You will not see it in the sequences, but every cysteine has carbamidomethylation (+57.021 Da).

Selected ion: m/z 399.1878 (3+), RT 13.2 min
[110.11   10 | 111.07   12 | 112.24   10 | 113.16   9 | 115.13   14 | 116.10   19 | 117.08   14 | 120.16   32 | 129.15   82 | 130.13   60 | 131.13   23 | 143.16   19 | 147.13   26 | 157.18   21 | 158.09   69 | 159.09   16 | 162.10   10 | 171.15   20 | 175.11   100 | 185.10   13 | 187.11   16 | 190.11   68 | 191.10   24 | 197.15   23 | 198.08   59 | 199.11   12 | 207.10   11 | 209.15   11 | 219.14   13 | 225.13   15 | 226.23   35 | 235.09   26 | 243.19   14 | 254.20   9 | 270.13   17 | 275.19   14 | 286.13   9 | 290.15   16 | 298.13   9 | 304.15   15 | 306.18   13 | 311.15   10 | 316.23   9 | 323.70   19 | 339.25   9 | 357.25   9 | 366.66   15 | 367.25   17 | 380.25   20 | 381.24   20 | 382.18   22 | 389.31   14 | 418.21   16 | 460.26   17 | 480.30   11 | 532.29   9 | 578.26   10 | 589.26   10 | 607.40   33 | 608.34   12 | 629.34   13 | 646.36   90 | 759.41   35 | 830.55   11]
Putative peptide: M(ox)MSALGGNKDR, probability 0.75; MM(ox)SALGGNKDR, probability 0.25
Protein's organism: Prymnesium parvum
Fragment annotation for the leading candidate:
175.11,y1
290.15,y2
418.21,y3
532.29,y4
589.26,y5
646.36,y6
759.41,y7
380.25,y7(2+)
830.55,y8
607.40,b6
304.15,b6(2+)
120.16,a1
323.70,y6(2+) or b7-H2O(2+)
608.34,b6 iso1

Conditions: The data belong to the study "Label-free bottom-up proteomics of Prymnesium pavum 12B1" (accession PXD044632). Derived from Prymnesium parvum. Recorded for this sample: strain: 12B1; material: lyophilized cell pellet; extract: tryptic peptides (urea/SDS lysate). The digesting enzyme was trypsin. Recorded with HCD fragmentation (instrument: Orbitrap Fusion). Fragment masses are of low resolution, good to about 0.5 m/z.